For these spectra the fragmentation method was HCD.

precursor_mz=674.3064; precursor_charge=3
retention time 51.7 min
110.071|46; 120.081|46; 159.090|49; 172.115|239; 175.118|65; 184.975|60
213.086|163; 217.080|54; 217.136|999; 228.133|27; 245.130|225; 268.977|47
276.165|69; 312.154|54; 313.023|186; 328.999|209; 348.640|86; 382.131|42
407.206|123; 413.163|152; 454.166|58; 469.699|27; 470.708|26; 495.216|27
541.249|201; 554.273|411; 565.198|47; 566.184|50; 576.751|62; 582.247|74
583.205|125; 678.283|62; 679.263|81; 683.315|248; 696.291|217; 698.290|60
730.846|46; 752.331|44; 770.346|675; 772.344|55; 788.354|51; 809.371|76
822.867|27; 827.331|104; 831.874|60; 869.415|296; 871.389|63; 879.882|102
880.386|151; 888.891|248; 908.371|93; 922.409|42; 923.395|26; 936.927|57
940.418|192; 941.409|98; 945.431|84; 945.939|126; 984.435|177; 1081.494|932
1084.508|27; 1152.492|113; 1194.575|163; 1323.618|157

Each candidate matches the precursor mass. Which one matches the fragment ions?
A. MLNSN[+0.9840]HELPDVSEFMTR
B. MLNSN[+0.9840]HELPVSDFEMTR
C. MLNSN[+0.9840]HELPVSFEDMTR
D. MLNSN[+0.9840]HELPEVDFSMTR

Answer: A (MLNSN[+0.9840]HELPDVSEFMTR).

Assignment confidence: 0.98
Annotation: {"y1": 175.118, "y2": 276.165, "y3": 407.206, "y4": 554.273, "y5": 683.315, "y6": 770.346, "y7": 869.415, "y8": 984.435, "y9": 1081.494, "y9(2+)": 541.249, "y10": 1194.575, "y11": 1323.618, "y12(2+)": 730.846, "y13(2+)": 788.354, "y14(2+)": 831.874, "y15(2+)": 888.891, "y16(2+)": 945.431, "b2": 245.130, "b6": 698.290, "b7": 827.331, "b8": 940.418, "b8(2+)": 470.708, "b10": 1152.492, "b10(2+)": 576.751, "y6-H2O": 752.331, "y14-H2O(2+)": 822.867, "y15-H2O(2+)": 879.882, "y15-NH3(2+)": 880.386, "y16-NH3(2+)": 936.927, "b8-H2O": 922.409, "b8-NH3": 923.395, "a2": 217.136, "int(PD)": 213.086, "int(SE)": 217.080, "int(LN)": 228.133, "int(PDV)": 312.154, "int(N[+0.9840]HE)": 382.131, "int(NSN[+0.9840]H)": 454.166, "int(N[+0.9840]HEL)": 495.216, "H immonium": 110.071, "F immonium": 120.081, "y16(2+) M+1": 945.939}